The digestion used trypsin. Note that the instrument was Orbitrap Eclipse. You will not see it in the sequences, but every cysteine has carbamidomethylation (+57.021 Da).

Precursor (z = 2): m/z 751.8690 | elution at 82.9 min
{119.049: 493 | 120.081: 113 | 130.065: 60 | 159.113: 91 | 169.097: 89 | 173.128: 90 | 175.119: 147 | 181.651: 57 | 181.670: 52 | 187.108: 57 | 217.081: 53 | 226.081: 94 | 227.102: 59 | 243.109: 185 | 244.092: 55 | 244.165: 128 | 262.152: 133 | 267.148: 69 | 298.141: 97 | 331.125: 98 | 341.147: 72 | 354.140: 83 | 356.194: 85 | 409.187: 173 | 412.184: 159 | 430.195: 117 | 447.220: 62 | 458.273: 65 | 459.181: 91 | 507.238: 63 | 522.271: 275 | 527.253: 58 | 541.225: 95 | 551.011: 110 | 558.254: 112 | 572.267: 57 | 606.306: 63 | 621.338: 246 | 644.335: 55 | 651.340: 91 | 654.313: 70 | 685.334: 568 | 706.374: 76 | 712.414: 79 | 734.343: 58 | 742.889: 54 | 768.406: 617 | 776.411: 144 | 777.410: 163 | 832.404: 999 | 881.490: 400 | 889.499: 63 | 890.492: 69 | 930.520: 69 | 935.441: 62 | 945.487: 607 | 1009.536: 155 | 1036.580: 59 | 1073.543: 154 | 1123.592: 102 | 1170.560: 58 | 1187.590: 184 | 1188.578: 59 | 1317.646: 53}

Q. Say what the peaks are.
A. 175.12 -> y1 +R | 262.15 -> y2 +S | 409.19 -> y3 +M(ox) | 522.27 -> y4 +L | 685.33 -> y5 +Y | 832.40 -> y6 +F | 945.49 -> y7 +L | 1073.54 -> y8 +Q | 1187.59 -> y9 +N | 187.11 -> b2 +VS | 430.20 -> b4 +EN | 558.25 -> b5 +Q | 458.27 -> y4-CH4SO | 621.34 -> y5-CH4SO | 768.41 -> y6-CH4SO | 881.49 -> y7-CH4SO | 1123.59 -> y9-CH4SO | 1170.56 -> y9-NH3 | 169.10 -> b2-H2O | 298.14 -> b3-H2O | 412.18 -> b4-H2O | 541.23 -> b5-NH3 | 654.31 -> b6-NH3 | 159.11 -> a2 | 217.08 -> internal SE | 226.08 -> internal EN-H2O | 243.11 -> internal NQ | 244.09 -> internal EN | 331.13 -> internal SEN | 356.19 -> internal NQL | 459.18 -> internal SENQ | 120.08 -> immonium F

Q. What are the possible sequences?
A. VSENQLFYLM(ox)SR
Confidence in the match: very strong, 99%

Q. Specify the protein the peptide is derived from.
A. Iron-sulfur cluster assembly SufBD family protein Rv1461 (Rv1461, P9WFP7), residues 791 to 802.

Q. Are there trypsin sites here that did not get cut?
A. No missed cleavages.

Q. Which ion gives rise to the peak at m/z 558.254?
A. The ion observed at m/z 558.254 is b5. It represents the first 5 residues (VSENQ), charge 1+.

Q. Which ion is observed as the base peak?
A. At m/z 832.404: y6, corresponding to the last 6 residues (FYLMSR), charge 1+.